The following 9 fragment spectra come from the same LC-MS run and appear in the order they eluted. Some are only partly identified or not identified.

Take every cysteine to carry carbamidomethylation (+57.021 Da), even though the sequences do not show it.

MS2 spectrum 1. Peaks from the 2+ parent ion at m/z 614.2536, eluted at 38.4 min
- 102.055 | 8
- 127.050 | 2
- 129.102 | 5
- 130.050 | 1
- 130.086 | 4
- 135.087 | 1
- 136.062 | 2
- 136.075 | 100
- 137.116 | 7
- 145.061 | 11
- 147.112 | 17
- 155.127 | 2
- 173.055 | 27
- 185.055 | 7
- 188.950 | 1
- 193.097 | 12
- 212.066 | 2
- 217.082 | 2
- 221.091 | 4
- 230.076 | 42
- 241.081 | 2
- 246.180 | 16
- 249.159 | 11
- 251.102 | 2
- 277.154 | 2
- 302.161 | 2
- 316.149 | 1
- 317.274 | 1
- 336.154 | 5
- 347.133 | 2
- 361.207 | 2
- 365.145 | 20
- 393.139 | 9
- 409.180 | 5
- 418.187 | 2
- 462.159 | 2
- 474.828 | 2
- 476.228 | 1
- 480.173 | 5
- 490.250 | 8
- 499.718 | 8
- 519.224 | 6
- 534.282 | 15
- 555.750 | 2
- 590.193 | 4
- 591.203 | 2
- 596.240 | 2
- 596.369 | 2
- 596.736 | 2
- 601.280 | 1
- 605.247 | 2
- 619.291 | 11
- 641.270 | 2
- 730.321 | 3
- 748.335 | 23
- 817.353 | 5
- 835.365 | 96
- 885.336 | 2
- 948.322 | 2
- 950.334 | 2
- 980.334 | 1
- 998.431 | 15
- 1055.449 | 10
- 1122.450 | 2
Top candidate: DGGYSEEEDVK (near certain)
Marked peaks: 102.055 [imm(E)]; 129.102 [y(1)-H2O]; 130.086 [y(1)-NH3]; 136.075 [imm(Y)]; 145.061 [a(2)]; 147.112 [y(1)]; 173.055 [b(2)]; 193.097 [int GY-CO]; 212.066 [b(3)-H2O]; 217.082 [int SE]; 221.091 [int GY]; 230.076 [b(3)]; 246.180 [y(2)]; 251.102 [int YS]; 361.207 [y(3)]; 365.145 [a(4)]; 393.139 [b(4)]; 409.180 [y(7)-H2O++]; 418.187 [y(7)++]; 462.159 [b(5)-H2O]; 480.173 [b(5)]; 490.250 [y(4)]; 499.718 [y(8)++]; 519.224 [y(9)-H2O++]; 591.203 [b(6)-H2O]; 601.280 [y(5)-H2O]; 605.247 [p-H2O++]; 619.291 [y(5)]; 730.321 [y(6)-H2O]; 748.335 [y(6)]; 817.353 [y(7)-H2O]; 835.365 [y(7)]; 998.431 [y(8)]; 1055.449 [y(9)]

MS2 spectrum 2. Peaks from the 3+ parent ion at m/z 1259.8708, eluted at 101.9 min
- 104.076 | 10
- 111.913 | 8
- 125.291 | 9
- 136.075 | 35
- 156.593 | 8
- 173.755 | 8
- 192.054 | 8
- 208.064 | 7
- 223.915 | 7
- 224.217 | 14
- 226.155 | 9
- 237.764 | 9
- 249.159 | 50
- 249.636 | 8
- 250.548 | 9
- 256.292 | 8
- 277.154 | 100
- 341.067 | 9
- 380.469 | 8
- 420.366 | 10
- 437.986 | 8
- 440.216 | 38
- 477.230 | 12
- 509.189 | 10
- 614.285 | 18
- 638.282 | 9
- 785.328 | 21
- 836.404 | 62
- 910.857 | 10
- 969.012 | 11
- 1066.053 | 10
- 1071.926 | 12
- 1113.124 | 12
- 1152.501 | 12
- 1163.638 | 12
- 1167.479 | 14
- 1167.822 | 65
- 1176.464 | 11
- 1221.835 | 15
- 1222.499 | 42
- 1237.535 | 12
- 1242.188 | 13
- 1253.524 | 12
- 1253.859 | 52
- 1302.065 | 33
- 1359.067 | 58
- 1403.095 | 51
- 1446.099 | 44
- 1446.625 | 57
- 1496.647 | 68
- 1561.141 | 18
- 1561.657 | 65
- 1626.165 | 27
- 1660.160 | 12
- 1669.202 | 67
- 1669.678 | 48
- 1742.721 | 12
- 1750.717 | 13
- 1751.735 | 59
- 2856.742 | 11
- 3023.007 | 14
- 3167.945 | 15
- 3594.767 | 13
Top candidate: IYYSEETSSDQGNEDEEEPKEVSSSTELHSNEK with an M+1 precursor (toss-up); or IYYSEETSSDQ[Deamidated]GNEDEEEPKEVSSSTELHSNEK (long shot); or IYYSEETSSDQGN[Deamidated]EDEEEPKEVSSSTELHSNEK (long shot)
Marked peaks under the best match: 136.075 [imm(Y)]; 226.155 [int PK]; 249.159 [a(2)]; 277.154 [b(2)]; 440.216 [b(3)]; 477.230 [y(4)]; 614.285 [y(5)]; 638.282 [b(5)-H2O]; 785.328 [b(6)]; 836.404 [y(15)++]; 1113.124 [y(30)+++]; 1167.479 [y(31)+++]; 1167.822 [y(31)+++ M+1]; 1221.835 [y(32)+++]; 1237.535 [y(22)++]; 1253.524 [p-H2O+++]; 1253.859 [p-NH3+++]; 1359.067 [y(24)++]; 1446.099 [y(26)++]; 1496.647 [y(27)++]; 1561.141 [y(28)++]; 1660.160 [y(30)-H2O++]; 1669.202 [y(30)++]; 1742.721 [b(31)-NH3++]; 1750.717 [y(31)++]

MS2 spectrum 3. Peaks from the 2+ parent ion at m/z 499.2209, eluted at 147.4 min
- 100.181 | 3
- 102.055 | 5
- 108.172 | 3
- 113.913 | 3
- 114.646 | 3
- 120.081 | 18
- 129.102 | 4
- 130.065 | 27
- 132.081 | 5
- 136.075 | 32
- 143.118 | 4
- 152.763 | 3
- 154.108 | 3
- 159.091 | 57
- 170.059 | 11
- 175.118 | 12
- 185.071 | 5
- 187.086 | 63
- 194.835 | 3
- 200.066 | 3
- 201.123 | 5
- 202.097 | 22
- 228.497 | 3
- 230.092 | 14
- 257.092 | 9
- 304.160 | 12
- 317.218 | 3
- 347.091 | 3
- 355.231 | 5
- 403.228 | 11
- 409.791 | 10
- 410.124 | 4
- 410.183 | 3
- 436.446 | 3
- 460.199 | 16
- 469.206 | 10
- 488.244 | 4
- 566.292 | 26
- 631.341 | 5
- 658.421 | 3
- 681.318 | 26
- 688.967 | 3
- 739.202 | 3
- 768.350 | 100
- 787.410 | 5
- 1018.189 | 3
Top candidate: [Carbamyl]-WSDYVER (near certain)
Marked peaks: 102.055 [imm(E)]; 136.075 [imm(Y)]; 159.091 [imm(W)]; 175.118 [y(1)]; 202.097 [a(1)]; 230.092 [b(1)]; 304.160 [y(2)]; 403.228 [y(3)]; 566.292 [y(4)]; 681.318 [y(5)]; 768.350 [y(6)]

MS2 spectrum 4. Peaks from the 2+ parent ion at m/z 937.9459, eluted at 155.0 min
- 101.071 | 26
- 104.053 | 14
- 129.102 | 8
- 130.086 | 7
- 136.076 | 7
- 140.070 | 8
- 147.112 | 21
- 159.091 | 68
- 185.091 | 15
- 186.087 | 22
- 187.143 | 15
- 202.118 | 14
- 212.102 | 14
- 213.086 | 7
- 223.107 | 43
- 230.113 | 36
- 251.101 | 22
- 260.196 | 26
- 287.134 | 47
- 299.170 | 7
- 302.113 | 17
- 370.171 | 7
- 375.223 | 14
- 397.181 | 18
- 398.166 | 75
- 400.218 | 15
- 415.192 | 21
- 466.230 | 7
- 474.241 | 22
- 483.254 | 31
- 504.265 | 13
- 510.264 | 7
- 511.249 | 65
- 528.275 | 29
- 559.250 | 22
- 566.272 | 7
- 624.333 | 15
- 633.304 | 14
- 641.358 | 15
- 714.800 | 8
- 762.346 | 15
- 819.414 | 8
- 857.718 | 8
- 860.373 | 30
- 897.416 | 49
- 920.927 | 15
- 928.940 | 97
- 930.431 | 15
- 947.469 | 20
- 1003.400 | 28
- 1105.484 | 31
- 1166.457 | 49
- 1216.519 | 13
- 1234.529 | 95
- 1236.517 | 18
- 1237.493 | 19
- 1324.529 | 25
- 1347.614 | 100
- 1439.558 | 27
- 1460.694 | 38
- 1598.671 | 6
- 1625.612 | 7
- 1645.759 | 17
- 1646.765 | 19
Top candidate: QTGQIIEDDLEEEDIK (near certain)
Marked peaks: 101.071 [a(1)]; 129.102 [y(1)-H2O]; 130.086 [y(1)-NH3]; 147.112 [y(1)]; 186.087 [int GQ]; 202.118 [a(2)]; 212.102 [b(2)-H2O]; 213.086 [b(2)-NH3]; 230.113 [b(2)]; 260.196 [y(2)]; 287.134 [b(3)]; 299.170 [int GQI]; 375.223 [y(3)]; 397.181 [b(4)-H2O]; 398.166 [b(4)-NH3]; 400.218 [int TGQI]; 415.192 [b(4)]; 504.265 [y(4)]; 510.264 [b(5)-H2O]; 511.249 [b(5)-NH3]; 528.275 [b(5)]; 624.333 [b(6)-NH3]; 633.304 [y(5)]; 641.358 [b(6)]; 762.346 [y(6)]; 928.940 [p-H2O++]; 1105.484 [y(9)]; 1216.519 [y(10)-H2O]; 1234.529 [y(10)]; 1347.614 [y(11)]; 1460.694 [y(12)]; 1598.671 [b(14)-NH3]; 1645.759 [y(14)]; 1646.765 [y(14) M+1]

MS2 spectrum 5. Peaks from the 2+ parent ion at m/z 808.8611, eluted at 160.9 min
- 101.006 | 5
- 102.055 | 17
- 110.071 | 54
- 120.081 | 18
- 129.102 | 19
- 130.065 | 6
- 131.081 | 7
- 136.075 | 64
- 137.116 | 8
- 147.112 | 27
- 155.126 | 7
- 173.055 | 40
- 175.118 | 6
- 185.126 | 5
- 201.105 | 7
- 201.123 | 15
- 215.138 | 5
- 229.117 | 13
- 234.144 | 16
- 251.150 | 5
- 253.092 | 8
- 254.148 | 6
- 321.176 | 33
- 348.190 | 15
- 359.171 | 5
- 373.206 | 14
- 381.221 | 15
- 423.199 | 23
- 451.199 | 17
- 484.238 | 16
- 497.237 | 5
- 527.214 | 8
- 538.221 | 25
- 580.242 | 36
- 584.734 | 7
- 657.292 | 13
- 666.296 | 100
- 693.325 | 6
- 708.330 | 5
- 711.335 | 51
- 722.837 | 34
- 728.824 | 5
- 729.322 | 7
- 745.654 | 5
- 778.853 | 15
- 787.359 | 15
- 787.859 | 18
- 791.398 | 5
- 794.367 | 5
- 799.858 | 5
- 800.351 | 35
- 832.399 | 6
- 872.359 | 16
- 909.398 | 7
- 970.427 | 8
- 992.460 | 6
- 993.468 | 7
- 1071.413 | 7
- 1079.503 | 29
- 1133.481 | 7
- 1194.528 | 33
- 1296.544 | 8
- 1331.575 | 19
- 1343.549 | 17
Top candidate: [Carbamyl]-EIHDGLDFYYSSK (near certain)
Marked peaks: 102.055 [imm(E)]; 110.071 [imm(H)]; 120.081 [imm(F)]; 129.102 [y(1)-H2O]; 136.075 [imm(Y)]; 147.112 [y(1)]; 173.055 [b(1)]; 201.123 [int LD-CO]; 229.117 [int LD]; 234.144 [y(2)]; 251.150 [int IH]; 253.092 [int HD]; 321.176 [y(3)]; 423.199 [b(3)]; 484.238 [y(4)]; 538.221 [b(4)]; 657.292 [y(11)-H2O++]; 666.296 [y(11)++]; 708.330 [b(6)]; 722.837 [y(12)++]; 794.367 [y(6)]; 799.858 [p-H2O++]; 800.351 [p-NH3++]; 909.398 [y(7)]; 970.427 [b(8)]; 1079.503 [y(9)]; 1133.481 [b(9)]; 1194.528 [y(10)]; 1296.544 [b(10)]; 1331.575 [y(11)]

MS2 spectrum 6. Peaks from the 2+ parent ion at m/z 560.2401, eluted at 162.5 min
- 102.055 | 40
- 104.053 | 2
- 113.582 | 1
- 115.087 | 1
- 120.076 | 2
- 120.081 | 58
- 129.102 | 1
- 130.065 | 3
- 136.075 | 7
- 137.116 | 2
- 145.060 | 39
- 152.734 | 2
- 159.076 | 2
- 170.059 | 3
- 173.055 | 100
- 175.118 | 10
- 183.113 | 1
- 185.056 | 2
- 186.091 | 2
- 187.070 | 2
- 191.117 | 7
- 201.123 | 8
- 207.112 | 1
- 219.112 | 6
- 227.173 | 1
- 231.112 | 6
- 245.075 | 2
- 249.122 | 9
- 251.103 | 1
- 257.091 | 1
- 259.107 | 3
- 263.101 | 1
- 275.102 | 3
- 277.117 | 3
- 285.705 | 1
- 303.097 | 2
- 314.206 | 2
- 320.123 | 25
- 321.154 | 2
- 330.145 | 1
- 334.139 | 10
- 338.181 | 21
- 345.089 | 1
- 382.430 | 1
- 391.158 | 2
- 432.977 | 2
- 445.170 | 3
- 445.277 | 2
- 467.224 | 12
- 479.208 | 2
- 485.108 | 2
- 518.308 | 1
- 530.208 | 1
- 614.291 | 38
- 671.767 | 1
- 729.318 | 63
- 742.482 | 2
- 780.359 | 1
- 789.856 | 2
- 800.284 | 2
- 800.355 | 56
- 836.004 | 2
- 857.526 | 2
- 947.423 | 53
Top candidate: [Carbamyl]-EFADFEYR (near certain)
Marked peaks: 102.055 [imm(E)]; 120.081 [imm(F)]; 136.075 [imm(Y)]; 145.060 [a(1)]; 159.076 [int AD-CO]; 173.055 [b(1)]; 175.118 [y(1)]; 187.070 [int AD]; 191.117 [int FA-CO]; 219.112 [int FA]; 249.122 [int FE-CO]; 259.107 [int FE-H2O]; 263.101 [int DF]; 277.117 [int FE]; 320.123 [b(2)]; 321.154 [y(2)-NH3]; 334.139 [int FAD]; 338.181 [y(2)]; 391.158 [b(3)]; 467.224 [y(3)]; 614.291 [y(4)]; 729.318 [y(5)]; 800.355 [y(6)]; 947.423 [y(7)]

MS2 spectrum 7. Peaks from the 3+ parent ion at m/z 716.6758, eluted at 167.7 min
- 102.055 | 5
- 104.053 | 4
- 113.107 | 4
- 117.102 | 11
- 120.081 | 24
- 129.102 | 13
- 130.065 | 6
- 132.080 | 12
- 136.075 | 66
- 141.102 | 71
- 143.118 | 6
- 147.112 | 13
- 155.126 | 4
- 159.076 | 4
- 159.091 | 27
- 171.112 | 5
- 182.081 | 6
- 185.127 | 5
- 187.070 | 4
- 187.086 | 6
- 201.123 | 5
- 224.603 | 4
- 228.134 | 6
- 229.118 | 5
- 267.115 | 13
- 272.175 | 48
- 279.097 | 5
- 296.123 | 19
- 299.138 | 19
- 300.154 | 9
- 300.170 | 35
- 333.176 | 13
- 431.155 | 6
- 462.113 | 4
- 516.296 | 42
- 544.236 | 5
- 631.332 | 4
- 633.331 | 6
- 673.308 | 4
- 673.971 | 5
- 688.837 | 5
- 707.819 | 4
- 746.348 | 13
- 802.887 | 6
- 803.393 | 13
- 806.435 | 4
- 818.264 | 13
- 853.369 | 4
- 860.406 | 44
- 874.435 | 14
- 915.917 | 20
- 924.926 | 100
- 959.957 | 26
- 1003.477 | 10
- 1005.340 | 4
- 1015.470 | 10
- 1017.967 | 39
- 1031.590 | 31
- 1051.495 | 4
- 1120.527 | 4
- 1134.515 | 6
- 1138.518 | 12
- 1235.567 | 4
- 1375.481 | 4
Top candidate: IWEDLDDDDPKFINVGEK (near certain)
Marked peaks: 102.055 [imm(E)]; 120.081 [imm(F)]; 129.102 [y(1)-H2O]; 147.112 [y(1)]; 159.076 [int GE-CO]; 159.091 [imm(W)]; 187.070 [int GE]; 201.123 [int DL-CO]; 228.134 [int IN]; 229.118 [int DL]; 272.175 [a(2)]; 300.170 [b(2)]; 333.176 [y(3)]; 431.155 [int WED]; 516.296 [y(9)++]; 544.236 [b(4)]; 688.837 [y(12)++]; 746.348 [y(13)++]; 802.887 [y(14)++]; 806.435 [y(7)]; 860.406 [y(15)++]; 915.917 [y(16)-H2O++]; 924.926 [y(16)++]; 1017.967 [y(17)++]; 1031.590 [y(9)]
Another precursor seems to contribute: GLEMEGWEVVER/2 at m/z 717.34, with 171.112 [b(2)]; 300.154 [b(3)]; 874.435 [y(7)]; 1003.477 [y(8)]; 1134.515 [y(9)]

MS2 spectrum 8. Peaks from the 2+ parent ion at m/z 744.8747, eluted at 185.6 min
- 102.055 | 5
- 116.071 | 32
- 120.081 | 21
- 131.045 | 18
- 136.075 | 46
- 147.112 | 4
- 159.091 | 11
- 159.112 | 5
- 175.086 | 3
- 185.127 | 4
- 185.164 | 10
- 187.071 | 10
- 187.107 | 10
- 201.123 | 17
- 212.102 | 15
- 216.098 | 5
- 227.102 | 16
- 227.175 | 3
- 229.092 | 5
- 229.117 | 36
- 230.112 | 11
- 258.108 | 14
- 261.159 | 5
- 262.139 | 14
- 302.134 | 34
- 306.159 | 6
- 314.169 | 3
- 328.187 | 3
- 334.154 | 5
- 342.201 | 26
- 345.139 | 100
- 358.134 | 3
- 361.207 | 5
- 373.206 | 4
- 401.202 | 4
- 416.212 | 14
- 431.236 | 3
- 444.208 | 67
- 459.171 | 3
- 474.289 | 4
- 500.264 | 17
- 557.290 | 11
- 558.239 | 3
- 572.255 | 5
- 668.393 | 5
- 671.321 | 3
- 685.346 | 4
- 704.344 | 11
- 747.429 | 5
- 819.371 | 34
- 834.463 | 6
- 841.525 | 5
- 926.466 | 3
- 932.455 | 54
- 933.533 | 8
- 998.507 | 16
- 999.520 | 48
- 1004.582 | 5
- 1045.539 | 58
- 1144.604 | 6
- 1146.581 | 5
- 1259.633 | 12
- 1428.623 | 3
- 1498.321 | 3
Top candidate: [Carbamyl]-SVDVILDDDLVDK (near certain)
Marked peaks: 131.045 [b(1)]; 147.112 [y(1)]; 201.123 [int LD-CO]; 212.102 [b(2)-H2O]; 227.175 [int IL]; 229.117 [int LD]; 230.112 [b(2)]; 262.139 [y(2)]; 314.169 [int VDV]; 328.187 [int DVI]; 342.201 [int ILD]; 345.139 [b(3)]; 361.207 [y(3)]; 416.212 [a(4)]; 444.208 [b(4)]; 459.171 [int LDDD]; 474.289 [y(4)]; 557.290 [b(5)]; 704.344 [y(6)]; 819.371 [y(7)]; 932.455 [y(8)]; 1045.539 [y(9)]; 1144.604 [y(10)]; 1259.633 [y(11)]

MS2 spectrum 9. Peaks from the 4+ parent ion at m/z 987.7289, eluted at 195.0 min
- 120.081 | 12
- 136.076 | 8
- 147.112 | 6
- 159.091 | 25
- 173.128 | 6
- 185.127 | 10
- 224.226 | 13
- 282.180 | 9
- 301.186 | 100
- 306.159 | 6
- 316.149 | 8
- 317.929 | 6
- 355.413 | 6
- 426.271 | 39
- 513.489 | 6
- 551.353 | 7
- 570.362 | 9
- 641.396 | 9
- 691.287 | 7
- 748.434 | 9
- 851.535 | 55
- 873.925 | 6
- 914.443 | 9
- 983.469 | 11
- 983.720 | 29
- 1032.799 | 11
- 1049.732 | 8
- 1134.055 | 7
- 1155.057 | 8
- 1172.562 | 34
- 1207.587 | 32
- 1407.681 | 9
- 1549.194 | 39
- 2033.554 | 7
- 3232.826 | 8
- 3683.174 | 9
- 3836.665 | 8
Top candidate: GDILHVISQEDPNWWQAYREGDEDN[Deamidated]QPLAGLVPGK (long shot); or GDILHVISQEDPNWWQAYREGDEDNQ[Deamidated]PLAGLVPGK (long shot); or GDILHVISQEDPNWWQ[Deamidated]AYREGDEDNQPLAGLVPGK (long shot); or GDILHVISQEDPNWWQAYREGDEDNQPLAGLVPGK with an M+1 precursor (long shot)
Marked peaks under the best match: 136.076 [imm(Y)]; 147.112 [y(1)]; 159.091 [imm(W)]; 185.127 [int LA]; 282.180 [int PLA]; 301.186 [y(3)]; 426.271 [y(9)++]; 551.353 [int PLAGLV]; 570.362 [y(6)]; 641.396 [y(7)]; 748.434 [b(7)]; 851.535 [y(9)]; 914.443 [y(24)+++]; 983.469 [p-NH3++++]; 983.720 [p-NH3++++ M+1]; 1155.057 [b(19)++]; 1172.562 [y(21)++]; 1207.587 [b(11)]; 1549.194 [b(26)++]

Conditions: The sample analysed here came from Homo sapiens. The sample: material: cells; strain: 143B.TK- and its rho0 derivative (mixed); method: SILAC labelling, Q Exactive; silac mix: rho0 cells versus parental 143B.TK- cells; fraction: pH 3. Digestion was done with trypsin. Spectra were acquired by HCD fragmentation.